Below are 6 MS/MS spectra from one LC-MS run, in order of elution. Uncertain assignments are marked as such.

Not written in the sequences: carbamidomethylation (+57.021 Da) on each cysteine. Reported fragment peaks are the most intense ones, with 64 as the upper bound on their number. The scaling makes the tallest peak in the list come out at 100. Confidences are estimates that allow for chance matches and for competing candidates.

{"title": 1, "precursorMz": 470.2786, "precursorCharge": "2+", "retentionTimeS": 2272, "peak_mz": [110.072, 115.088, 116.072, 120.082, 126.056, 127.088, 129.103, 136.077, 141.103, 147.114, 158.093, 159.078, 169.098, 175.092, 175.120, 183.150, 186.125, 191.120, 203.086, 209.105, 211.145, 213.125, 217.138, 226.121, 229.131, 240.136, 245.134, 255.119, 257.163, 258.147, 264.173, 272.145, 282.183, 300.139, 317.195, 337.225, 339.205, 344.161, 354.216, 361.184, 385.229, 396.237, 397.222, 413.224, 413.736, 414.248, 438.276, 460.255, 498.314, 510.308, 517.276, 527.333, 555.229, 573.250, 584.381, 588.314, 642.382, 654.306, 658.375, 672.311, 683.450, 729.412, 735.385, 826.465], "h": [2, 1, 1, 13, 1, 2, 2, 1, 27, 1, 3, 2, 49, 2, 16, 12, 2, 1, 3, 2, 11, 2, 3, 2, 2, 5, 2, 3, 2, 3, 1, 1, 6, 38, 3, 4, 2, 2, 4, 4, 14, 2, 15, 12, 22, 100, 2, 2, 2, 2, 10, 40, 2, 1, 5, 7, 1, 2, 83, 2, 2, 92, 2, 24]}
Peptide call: IPAMLPAAR (secure)
PTMs: none
Error: +5.8 ppm
Intensity explained: 85%
Bonds covered: 7 of 8
Protein's organism: Homo sapiens
Measured neutral mass: 938.543 Da
Annotated peaks: int(PA-CO) 141.103, y1-NH3 158.093, int(PA) 169.098, int(AM-CO) 175.092, y1 175.120, a2 183.150, int(AM) 203.086, b2 211.145, int(ML-CO) 217.138, y2-NH3 229.131, int(PAA) 240.136, int(ML) 245.134, y5++ 264.173, b3 282.183, int(PAM) 300.139, y3 317.195, a4 385.229, y4-H2O 396.237, y4-NH3 397.222, b4 413.224, y8++ 413.736, y4 414.248, y5-NH3 510.308, y5 527.333, y6 658.375, y7 729.412, y8 826.465

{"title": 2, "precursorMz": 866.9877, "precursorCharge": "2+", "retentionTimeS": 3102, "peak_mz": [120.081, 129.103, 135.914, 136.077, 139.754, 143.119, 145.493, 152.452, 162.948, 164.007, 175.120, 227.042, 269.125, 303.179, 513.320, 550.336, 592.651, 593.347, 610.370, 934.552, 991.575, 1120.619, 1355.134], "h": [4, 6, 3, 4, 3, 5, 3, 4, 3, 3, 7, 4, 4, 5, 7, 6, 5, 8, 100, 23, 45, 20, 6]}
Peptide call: GILDTLEGPNIPPIQR (probable)
PTMs: none
Error: +5.1 ppm
Intensity explained: 81%
Bonds covered: 7 of 15
Protein's organism: Homo sapiens
Measured neutral mass: 1731.961 Da
Annotated peaks: a2 143.119, y1 175.120, int(GPN) 269.125, y2 303.179, y4 513.320, y5-NH3 593.347, y5 610.370, y8 934.552, y9 991.575, y10 1120.619

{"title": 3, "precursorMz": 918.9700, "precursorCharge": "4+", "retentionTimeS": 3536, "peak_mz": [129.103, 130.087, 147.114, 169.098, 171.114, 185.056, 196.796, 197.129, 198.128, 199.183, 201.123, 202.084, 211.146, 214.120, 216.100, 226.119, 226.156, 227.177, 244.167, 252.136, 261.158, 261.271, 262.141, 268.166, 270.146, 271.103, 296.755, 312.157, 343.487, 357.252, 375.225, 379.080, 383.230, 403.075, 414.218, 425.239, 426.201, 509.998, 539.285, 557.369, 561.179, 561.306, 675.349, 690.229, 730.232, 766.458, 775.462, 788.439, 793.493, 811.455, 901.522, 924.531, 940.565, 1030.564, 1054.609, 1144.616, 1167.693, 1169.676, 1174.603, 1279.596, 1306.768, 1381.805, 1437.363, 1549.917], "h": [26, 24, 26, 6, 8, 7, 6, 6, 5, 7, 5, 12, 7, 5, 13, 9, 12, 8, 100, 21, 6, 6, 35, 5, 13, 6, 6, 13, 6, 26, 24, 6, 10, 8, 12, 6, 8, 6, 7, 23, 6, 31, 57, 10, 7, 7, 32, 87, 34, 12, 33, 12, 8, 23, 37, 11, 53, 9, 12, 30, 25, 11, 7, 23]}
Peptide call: EDEKLQGKIN(deam)DEDKQKILDKCNEIINWLDK (outside chance); else EDEKLQ(deam)GKINDEDKQKILDKCNEIINWLDK (outside chance); else EDEKLQGKINDEDKQ(deam)KILDKCNEIINWLDK (outside chance); else EDEKLQGKINDEDKQKILDKCN(deam)EIINWLDK (outside chance)
Protein's organism: Homo sapiens
Measured neutral mass: 3671.851 Da
Annotated peaks, taking the likeliest candidate: y1-H2O 129.103, y1-NH3 130.087, y1 147.114, y2 262.141, y3 375.225, int(INW) 414.218, y4 561.306, y5 675.349, y6 788.439, y7 901.522, y8 1030.564, y9 1144.616

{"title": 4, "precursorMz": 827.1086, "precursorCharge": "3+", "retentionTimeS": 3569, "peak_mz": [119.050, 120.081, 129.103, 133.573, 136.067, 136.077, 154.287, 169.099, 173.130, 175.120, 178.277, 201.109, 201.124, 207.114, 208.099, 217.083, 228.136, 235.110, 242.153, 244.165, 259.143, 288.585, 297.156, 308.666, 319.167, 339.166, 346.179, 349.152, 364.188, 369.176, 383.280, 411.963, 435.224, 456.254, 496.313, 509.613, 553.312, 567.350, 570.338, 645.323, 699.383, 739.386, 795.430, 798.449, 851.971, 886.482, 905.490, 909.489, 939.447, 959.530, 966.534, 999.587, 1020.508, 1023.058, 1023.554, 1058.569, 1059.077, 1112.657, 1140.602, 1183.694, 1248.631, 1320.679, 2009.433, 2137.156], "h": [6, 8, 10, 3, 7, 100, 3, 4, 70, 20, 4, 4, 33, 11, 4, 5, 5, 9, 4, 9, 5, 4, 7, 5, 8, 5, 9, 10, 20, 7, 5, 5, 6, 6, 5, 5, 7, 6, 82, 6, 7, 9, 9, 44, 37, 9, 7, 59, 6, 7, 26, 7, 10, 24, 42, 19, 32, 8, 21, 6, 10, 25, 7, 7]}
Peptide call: SLYANIDILRPYFDVEPAQVR (secure)
PTMs: none
Error: +5.3 ppm
Intensity explained: 74%
Bonds covered: 11 of 20
Protein's organism: Homo sapiens
Measured neutral mass: 2478.304 Da
Annotated peaks: imm(F) 120.081, imm(Y) 136.077, int(PA) 169.099, a2 173.130, y1 175.120, b2 201.124, int(YA-CO) 207.114, int(NI) 228.136, int(YA) 235.110, int(PAQ) 297.156, b3-H2O 346.179, int(YAN) 349.152, b3 364.188, int(ILR) 383.280, b4 435.224, y4-NH3 456.254, y5-NH3 553.312, y5 570.338, b6-NH3 645.323, y6 699.383, y13++ 795.430, y7 798.449, y14++ 851.971, y15++ 909.489, y17++ 1023.058, y17++ isotope 1023.554, y18++ 1058.569, y18++ isotope 1059.077, y11 1320.679

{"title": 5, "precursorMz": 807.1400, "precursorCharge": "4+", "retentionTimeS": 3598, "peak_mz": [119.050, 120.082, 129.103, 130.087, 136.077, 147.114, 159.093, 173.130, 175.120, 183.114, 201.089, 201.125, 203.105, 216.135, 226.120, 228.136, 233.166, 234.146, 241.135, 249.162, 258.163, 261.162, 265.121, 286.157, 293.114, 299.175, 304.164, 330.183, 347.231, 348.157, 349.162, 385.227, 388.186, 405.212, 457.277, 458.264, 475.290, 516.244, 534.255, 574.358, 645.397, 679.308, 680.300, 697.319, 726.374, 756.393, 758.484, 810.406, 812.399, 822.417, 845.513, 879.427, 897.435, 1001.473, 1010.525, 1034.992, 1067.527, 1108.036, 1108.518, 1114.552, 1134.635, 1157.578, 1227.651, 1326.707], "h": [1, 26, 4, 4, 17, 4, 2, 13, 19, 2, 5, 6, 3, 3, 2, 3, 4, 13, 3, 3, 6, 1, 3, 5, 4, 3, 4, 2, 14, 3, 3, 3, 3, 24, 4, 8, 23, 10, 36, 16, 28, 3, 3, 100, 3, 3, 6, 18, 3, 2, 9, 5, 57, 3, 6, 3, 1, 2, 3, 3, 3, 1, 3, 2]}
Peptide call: QFKDPEQTTFICVCIAEFLSLYETER via the M+1 peak (uncertain); else Q(deam)FKDPEQTTFICVCIAEFLSLYETER (outside chance); else QFKDPEQ(deam)TTFICVCIAEFLSLYETER (outside chance)
Protein's organism: Homo sapiens
Measured neutral mass: 3224.531 Da (M+1 peak)
Annotated peaks, taking the likeliest candidate: imm(F) 120.082, imm(Y) 136.077, int(LS-CO) 173.130, y1 175.120, int(LS-H2O) 183.114, int(AE) 201.089, int(LS) 201.125, int(TT) 203.105, int(FI-CO) 233.166, int(FI) 261.162, int(YE-CO) 265.121, y2-H2O 286.157, int(YE) 293.114, y2 304.164, int(AEF) 348.157, y5++ 349.162, y3-NH3 388.186, y3 405.212, y4-H2O 516.244, y4 534.255, y5-H2O 679.308, y5-NH3 680.300, y5 697.319, y6 810.406, y7-H2O 879.427, y7 897.435, y8 1010.525, y9 1157.578

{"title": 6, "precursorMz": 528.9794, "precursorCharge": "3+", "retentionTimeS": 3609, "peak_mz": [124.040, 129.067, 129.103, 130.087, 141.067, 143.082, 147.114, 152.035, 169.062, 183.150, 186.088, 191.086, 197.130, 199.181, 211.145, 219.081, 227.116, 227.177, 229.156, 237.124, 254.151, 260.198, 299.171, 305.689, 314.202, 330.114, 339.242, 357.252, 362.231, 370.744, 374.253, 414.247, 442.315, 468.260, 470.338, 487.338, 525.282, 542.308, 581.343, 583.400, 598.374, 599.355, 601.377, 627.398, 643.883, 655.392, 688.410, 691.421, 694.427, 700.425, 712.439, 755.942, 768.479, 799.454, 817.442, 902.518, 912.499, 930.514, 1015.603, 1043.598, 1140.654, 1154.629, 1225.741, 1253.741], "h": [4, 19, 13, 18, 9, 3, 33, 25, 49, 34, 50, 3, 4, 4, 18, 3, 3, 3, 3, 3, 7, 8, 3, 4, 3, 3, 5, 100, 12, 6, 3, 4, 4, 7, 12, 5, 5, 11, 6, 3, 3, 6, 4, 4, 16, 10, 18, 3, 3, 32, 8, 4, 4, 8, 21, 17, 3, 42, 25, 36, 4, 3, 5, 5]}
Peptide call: (carb)-VRSRLLESMIPIK (probable)
PTMs: carbamylation on the N-terminus
Error: -1.1 ppm
Intensity explained: 34%
Bonds covered: 10 of 12
Protein's organism: Homo sapiens
Measured neutral mass: 1583.916 Da
Annotated peaks: y1-H2O 129.103, y1-NH3 130.087, b1 143.082, y1 147.114, y2 260.198, y3-H2O 339.242, y3 357.252, y4 470.338, y5 601.377, y11++ 643.883, b5 655.392, y6 688.410, b6 768.479, y7-H2O 799.454, y7 817.442

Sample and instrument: The sample is from Homo sapiens. Precursor fragmentation: HCD.